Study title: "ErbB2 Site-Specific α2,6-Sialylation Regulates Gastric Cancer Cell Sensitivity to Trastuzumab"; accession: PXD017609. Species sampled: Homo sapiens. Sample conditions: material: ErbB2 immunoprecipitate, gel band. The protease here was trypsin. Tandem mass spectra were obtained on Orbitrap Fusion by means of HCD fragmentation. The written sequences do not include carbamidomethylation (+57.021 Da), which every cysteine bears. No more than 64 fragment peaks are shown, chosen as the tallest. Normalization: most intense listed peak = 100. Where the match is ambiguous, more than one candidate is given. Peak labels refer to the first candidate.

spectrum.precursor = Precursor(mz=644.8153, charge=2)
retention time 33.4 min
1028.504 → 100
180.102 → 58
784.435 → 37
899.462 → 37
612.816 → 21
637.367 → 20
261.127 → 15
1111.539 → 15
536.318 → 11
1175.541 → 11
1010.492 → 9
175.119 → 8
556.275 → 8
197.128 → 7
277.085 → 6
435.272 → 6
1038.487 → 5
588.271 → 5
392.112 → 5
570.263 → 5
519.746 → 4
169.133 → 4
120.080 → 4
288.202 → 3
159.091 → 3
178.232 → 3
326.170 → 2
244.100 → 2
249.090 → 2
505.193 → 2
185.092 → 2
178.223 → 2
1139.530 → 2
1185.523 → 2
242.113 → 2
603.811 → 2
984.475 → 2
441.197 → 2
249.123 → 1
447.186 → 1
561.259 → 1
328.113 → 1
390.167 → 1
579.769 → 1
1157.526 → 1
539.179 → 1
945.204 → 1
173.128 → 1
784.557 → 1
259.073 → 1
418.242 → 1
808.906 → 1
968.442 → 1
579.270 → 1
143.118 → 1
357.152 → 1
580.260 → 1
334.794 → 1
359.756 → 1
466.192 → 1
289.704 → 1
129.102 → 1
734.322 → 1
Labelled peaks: 175.12 [y1 +R], 288.20 [y2 +L], 435.27 [y3 +F], 536.32 [y4 +T], 637.37 [y5 +T], 784.44 [y6 +F], 899.46 [y7 +D], 1028.50 [y8 +E], 1175.54 [y9 +M(ox)], 588.27 [y9++], 261.13 [b2 +IM(ox)], 390.17 [b3 +E], 505.19 [b4 +D], 418.24 [y3-NH3], 1010.49 [y8-H2O], 1111.54 [y9-CH4SO], 1157.53 [y9-H2O], 556.28 [y9-CH4SO++], 579.27 [y9-H2O++], 197.13 [b2-CH4SO], 326.17 [b3-CH4SO], 441.20 [b4-CH4SO], 612.82 [prec-CH4SO++], 249.09 [internal M(ox)E-CO], 249.12 [internal FT], 259.07 [internal M(ox)E-H2O], 277.09 [internal M(ox)E], 392.11 [internal M(ox)ED], 539.18 [internal M(ox)EDF], 120.08 [Imm-F], 579.77 [y9-H2O++ isotope]
Potential peptides:
#1 IM(ox)EDFTTFLR	99%
PTMs: oxidation on M2 | Calculated mass: 1287.6169 Da | Precursor error: -0.7 ppm | Explained intensity: 75% | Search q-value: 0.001 | Source protein: Probable ATP-dependent RNA helicase DDX60 (DDX60, Q8IY21) | Location: 1532-1541 | Order not shown by the fragments: none